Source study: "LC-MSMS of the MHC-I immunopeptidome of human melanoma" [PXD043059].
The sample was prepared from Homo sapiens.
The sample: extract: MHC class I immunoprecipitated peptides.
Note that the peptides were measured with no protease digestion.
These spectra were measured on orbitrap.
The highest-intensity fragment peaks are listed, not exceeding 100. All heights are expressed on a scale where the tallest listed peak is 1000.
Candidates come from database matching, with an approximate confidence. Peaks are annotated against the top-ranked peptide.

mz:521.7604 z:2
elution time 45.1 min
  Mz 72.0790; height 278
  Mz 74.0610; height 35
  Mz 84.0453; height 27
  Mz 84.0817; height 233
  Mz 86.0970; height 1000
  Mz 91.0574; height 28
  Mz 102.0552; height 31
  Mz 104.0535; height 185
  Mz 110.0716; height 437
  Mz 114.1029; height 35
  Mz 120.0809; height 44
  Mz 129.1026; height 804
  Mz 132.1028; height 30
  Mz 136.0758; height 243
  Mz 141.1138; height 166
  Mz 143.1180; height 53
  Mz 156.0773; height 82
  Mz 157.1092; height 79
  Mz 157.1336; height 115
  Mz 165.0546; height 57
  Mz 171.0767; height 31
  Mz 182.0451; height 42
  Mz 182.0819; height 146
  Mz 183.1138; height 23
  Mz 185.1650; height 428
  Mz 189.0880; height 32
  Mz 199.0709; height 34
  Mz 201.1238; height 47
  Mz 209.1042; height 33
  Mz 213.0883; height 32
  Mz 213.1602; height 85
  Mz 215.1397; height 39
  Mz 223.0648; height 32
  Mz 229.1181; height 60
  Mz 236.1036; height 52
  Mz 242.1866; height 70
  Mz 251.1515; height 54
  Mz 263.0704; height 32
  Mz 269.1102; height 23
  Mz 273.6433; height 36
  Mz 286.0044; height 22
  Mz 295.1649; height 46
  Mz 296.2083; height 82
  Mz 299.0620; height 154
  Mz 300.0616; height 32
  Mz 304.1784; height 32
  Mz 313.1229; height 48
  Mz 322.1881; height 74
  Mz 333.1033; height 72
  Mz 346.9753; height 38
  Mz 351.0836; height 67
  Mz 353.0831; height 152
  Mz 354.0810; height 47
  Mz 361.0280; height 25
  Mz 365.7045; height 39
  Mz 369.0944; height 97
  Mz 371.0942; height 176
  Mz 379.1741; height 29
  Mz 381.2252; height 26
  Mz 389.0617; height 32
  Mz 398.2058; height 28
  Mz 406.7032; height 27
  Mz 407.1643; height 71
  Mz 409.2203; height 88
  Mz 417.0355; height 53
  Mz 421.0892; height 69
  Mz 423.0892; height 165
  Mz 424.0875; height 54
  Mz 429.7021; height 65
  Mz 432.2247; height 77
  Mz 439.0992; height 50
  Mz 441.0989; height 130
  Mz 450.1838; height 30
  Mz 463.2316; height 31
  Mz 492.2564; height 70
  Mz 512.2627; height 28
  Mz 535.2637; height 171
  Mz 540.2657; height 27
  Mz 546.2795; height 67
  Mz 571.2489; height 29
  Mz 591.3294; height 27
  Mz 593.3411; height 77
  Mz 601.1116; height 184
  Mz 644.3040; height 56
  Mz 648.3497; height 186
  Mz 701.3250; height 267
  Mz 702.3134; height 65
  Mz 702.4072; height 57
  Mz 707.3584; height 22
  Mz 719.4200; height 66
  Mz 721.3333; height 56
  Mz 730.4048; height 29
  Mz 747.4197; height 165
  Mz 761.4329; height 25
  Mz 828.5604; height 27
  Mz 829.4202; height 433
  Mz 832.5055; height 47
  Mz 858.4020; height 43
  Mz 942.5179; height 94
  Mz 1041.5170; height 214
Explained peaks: immonium L/I (86.0970), immonium M (104.0535), immonium H (110.0716), immonium Y (136.0758), a2 (157.1336), y1 (182.0819), b3-H2O (304.1784), y2 (313.1229), b3 (322.1881), b7++ (365.7045), a4 (381.2252), b4 (409.2203), y7++ (429.7021), y3 (450.1838), b6 (593.3411), a7 (702.4072), y6 (721.3333), b7 (730.4048), y7 (858.4020)
Suggested sequence: AIHSLAHMY - 99%
Modifications: none | Formula: C47H71N13O12S | Calculated mass: 1041.5066 Da | Error: -0.3 ppm | Matched intensity: 28% | Protein: Kelch-like protein 11 (KLHL11, Q9NVR0) | Protein positions: 207-215 | Protein's organism: Homo sapiens
Likely interfering peptide: VLKGPDHLY, 2+, precursor 521.29. Ions: b2 (213.1602), y2 (295.1649), y3 (432.2247), y5 (644.3040), y6 (701.3250), b7 (747.4197), y7 (829.4202)